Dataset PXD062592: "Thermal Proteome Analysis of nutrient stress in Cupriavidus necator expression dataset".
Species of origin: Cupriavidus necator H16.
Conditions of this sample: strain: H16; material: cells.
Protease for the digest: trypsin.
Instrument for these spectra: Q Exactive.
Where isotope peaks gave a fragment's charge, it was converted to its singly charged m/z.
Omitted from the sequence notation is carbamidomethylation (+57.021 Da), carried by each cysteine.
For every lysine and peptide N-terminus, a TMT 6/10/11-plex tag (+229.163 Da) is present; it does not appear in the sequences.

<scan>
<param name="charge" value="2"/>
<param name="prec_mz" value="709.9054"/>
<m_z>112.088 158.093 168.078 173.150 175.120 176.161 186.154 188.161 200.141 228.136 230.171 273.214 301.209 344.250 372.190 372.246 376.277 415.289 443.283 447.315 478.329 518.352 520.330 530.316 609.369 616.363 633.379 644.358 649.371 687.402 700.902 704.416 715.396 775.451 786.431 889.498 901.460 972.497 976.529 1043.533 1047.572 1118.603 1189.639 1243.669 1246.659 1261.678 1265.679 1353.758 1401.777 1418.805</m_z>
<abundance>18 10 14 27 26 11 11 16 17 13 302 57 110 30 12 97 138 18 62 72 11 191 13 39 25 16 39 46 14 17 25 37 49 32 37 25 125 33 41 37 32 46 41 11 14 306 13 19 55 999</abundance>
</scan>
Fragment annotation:
- 376.277: y1 +K
- 633.379: y4 +EAG
- 704.416: y5 +A
- 1047.572: y9
- 1118.603: y10 +A
- 301.209: b1 +A
- 372.246: b2 +A
- 715.396: b6
- 786.431: b7 +A
- 1043.533: b10 +EAG
- 415.289: y2-H2O
- 273.214: a1
- 344.250: a2
- 687.402: a6
- 700.902: precursor-H2O^2+
- 1418.805: precursor
- 230.171: cleaved tag
Best candidate: AAGQTGAEAGK
Certainty: 80%
Not ruled out: AAGTQGAEAGK [10%]; AAGQTGAEGAK [10%]
The peaks leave doubt about the order of one residue pair.